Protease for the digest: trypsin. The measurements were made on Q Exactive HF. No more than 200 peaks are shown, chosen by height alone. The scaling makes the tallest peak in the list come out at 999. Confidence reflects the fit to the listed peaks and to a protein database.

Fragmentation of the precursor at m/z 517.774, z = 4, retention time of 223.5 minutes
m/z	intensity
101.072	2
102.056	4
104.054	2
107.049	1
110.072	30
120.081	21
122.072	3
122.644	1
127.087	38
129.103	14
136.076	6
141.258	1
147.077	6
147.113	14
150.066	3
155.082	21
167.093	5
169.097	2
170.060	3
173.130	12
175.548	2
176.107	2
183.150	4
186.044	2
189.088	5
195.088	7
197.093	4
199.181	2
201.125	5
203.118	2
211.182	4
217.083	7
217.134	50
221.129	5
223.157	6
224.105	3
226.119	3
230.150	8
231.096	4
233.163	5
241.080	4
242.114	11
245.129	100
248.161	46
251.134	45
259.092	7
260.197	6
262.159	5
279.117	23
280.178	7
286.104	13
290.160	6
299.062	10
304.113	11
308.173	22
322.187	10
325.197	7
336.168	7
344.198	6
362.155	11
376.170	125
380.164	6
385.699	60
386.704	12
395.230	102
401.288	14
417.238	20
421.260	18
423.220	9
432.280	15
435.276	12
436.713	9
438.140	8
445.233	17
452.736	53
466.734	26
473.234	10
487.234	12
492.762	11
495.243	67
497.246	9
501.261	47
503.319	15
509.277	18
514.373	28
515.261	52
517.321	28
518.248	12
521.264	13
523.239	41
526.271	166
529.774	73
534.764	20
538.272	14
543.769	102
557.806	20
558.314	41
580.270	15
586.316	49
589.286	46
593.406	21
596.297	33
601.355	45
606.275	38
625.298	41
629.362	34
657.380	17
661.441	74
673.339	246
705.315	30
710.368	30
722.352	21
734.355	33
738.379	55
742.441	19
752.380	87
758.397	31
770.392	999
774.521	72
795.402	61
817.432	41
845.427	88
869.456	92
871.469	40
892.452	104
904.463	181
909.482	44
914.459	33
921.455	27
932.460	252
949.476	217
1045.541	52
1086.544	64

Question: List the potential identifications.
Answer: GPSSEALHIGHLVPFMFTK
ID confidence: 0.99

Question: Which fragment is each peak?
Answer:
770.392,y6
673.339,y5
949.476,b10
526.271,y4
376.170,int. PFM
892.452,b9
395.230,y3
543.769,b11(2+)
245.129,int. PF
869.456,y7
752.380,y6-18
1086.544,b11
385.699,y6(2+)
217.134,int. PF-28
248.161,y2
523.239,int. PFMF
127.087,a2
110.072,H immonium
279.117,int. FM
308.173,int. HIG
120.081,F immonium
155.082,b2
534.764,b11-18(2+)
421.260,int. LHIG
445.233,int. HIGH
147.113,y1
129.103,y1-18
286.104,int. SSE-18
242.114,b3
304.113,int. SSE
362.155,int. MFT-18
322.187,int. ALH
230.150,y2-18
195.088,int. GH
217.083,int. SE
380.164,int. MFT
344.198,int. VPF
167.093,int. GH-28
189.088,int. SE-28
102.056,E immonium
224.105,b3-18
104.054,M immonium